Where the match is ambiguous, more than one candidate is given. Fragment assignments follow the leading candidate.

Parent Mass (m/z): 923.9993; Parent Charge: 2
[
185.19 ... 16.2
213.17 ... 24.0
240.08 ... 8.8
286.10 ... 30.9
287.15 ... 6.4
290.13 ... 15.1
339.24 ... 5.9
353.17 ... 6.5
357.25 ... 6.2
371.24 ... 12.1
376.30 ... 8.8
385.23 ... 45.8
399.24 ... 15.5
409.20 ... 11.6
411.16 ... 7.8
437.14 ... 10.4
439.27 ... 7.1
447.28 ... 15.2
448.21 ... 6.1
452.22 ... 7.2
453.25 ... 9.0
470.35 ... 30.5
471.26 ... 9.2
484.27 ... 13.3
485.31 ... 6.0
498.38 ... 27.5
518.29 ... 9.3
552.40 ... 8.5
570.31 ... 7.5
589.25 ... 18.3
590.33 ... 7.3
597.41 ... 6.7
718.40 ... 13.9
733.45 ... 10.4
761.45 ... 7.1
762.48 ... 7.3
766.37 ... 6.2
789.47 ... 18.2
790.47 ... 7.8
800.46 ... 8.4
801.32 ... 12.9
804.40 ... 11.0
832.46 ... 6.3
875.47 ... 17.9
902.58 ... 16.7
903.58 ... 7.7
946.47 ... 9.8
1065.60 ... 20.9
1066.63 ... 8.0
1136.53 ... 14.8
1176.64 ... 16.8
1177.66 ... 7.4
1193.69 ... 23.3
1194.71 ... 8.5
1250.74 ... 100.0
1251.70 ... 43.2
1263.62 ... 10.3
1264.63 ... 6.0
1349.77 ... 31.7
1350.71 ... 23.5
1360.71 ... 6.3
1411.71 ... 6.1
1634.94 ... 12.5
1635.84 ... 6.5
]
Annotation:
185.19,a2
213.17,b2
357.25,a4
376.30,y4
385.23,b4
447.28,y5
448.21,y5+i
470.35,a5
498.38,b5
518.29,y6
589.25,y7
590.33,y7+i
597.41,b6
718.40,y8
789.47,y9
790.47,y9+i
902.58,y10
903.58,y10+i
1065.60,y11
1066.63,y11+i
1136.53,y12
1176.64,y13-NH3
1177.66,y13-NH3+i
1193.69,y13
1194.71,y13+i
1250.74,y14
1251.70,y14+i
1349.77,y15
1350.71,y15+i
1634.94,y18
1635.84,y18+i
Likeliest peptide: VLGDLVGGAYLAEAAAAASK
Match confidence: confident
Modifications: none | Chemical formula: C82H135N21O27 | Cleavages seen: 14 of 19 | Observed mass: 1845.984 Da

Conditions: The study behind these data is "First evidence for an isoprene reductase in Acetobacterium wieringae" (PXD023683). Conditions of this sample: organism: enrichment culture (Acetobacterium wieringae and Comamonas sp.); material: cells; medium: H2/bicarbonate minimal medium; treatment: isoprene; time: 10 days. The peptides result from digestion with trypsin. The mass spectrometer used was Orbitrap Fusion Lumos, with HCD as the fragmentation method. The fragment scans are low resolution (about ±0.5 m/z).